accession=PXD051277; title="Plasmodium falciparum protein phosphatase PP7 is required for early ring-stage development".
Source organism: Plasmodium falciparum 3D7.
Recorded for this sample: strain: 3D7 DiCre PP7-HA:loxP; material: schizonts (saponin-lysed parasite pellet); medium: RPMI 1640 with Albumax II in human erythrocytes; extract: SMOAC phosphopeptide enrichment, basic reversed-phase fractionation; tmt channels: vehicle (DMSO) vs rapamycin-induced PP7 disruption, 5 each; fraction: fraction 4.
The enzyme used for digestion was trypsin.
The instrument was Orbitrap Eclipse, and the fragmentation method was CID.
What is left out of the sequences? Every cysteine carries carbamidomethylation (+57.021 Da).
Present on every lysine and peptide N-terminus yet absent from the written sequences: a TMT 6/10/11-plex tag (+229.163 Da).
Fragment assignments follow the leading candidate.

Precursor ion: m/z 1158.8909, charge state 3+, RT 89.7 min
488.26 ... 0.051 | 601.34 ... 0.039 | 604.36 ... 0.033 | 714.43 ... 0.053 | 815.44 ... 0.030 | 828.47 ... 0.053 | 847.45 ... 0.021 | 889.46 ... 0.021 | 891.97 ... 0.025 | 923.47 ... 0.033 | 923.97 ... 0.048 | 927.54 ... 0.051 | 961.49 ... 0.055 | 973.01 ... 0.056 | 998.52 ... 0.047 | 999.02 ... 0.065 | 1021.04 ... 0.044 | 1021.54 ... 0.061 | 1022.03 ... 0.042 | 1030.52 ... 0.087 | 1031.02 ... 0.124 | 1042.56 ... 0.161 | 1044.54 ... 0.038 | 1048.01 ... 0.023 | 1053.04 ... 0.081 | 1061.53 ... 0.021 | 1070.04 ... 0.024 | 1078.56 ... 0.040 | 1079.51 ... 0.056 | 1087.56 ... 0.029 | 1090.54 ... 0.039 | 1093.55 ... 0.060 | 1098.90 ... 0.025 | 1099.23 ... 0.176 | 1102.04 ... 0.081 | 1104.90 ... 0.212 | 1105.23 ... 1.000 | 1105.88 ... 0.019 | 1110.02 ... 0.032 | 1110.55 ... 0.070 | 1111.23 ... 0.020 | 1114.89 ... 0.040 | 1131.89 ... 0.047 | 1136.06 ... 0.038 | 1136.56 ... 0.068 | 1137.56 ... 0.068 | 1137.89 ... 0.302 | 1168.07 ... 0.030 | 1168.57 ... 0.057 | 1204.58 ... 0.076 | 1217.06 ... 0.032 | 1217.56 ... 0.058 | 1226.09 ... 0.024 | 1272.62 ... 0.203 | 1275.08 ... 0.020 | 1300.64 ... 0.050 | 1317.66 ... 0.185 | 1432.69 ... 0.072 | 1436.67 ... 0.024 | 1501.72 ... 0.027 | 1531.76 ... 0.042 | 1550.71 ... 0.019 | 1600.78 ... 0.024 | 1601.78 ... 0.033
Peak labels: 604.36 y3 +NNK, 847.45 y5 +NE, 961.49 y6 +N, 1090.54 y7 +E, 1204.58 y8 +N, 1317.66 y9 +I, 1432.69 y10 +D, 1531.76 y11 +V, 1102.04 y14²⁺ +KM[+15.9949]S[+79.9663], 1217.06 y16²⁺ +DD, 488.26 b2 +EE, 601.34 b3 +L, 714.43 b4 +L, 828.47 b5 +N, 927.54 b6 +V, 1042.56 b7 +D, 1272.62 b9 +DD, 815.44 b10²⁺ +K, 1079.51 b14²⁺, 1300.64 y9-NH3, 1600.78 y12-H3PO4, 1053.04 y14-H3PO4²⁺, 1070.04 y14-CH4SO²⁺, 1110.55 y15-H3PO4²⁺, 1168.07 y16-H3PO4²⁺, 923.47 b12-H3PO4²⁺, 973.01 b13-H3PO4²⁺, 1030.52 b14-H3PO4²⁺, 1137.56 precursor-CH4SO³⁺, 923.97 b12-H3PO4²⁺ 13C, 1031.02 b14-H3PO4²⁺ 13C, 1168.57 y16-H3PO4²⁺ 13C, 1217.56 y16²⁺ 13C, 1601.78 y12-H3PO4 13C
Proposed sequence: EELLNVDDDKM[+15.9949]S[+79.9663]VDINENNENNK (confidence 99%)
Elemental formula: C132[13C]12H236N34[15N]3O57PS | Calculated monoisotopic mass: 3473.6478 Da | Mass error: +0.9 ppm | Bond coverage: 16 of 22 | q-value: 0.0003 | Source protein: WD repeat-containing protein, putative (PF3D7_1004200, Q8IJZ5) | Protein's organism: Plasmodium falciparum | Neutral mass: 3473.651 Da | Order taken from the database: E1-E2, M11-S12, N19-E20, N21-K23